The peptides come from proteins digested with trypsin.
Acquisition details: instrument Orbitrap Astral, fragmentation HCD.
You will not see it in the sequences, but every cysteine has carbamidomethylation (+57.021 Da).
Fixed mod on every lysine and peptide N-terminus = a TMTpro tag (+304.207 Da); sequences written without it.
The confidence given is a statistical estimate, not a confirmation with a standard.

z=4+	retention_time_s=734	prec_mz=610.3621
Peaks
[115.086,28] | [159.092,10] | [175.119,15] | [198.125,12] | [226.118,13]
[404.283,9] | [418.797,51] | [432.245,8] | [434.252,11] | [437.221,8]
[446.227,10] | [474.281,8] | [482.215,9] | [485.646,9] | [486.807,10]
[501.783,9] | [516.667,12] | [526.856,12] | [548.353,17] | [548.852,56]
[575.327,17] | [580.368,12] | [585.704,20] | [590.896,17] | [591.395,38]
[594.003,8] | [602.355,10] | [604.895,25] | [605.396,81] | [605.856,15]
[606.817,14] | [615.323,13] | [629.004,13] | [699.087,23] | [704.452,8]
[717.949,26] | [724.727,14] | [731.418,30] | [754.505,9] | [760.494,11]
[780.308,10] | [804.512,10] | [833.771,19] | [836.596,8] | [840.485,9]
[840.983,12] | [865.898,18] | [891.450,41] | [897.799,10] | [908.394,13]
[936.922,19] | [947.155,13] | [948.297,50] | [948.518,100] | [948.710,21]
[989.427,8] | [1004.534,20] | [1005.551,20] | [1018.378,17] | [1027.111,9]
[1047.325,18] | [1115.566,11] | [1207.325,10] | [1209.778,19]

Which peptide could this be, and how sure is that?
{"VKPYLPQICGTVLWR": "98%"}

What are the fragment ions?
159.092 (immonium W) | 175.119 (y1) | 404.283 (b1) | 418.797 (b2++) | 437.221 (y7-H2O++) | 446.227 (y7++) | 474.281 (y3) | 548.852 (b4++) | 605.396 (b5++) | 605.856 (precursor-H2O++++) | 606.817 (y10-NH3++) | 615.323 (y10++) | 717.949 (b7++) | 731.418 (y6) | 891.450 (y7) | 1004.534 (y8) | 1115.566 (y9-NH3) | 1209.778 (b5)

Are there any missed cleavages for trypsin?
There are none.

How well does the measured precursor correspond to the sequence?
Calculated m/z: 610.3614; error: +1.1 ppm.

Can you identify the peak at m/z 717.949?
Ion b7++ is the peak at m/z 717.949: the first 7 residues (VKPYLPQ), charge 2+.

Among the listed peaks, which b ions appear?
b1, b2, b4, b5 and b7.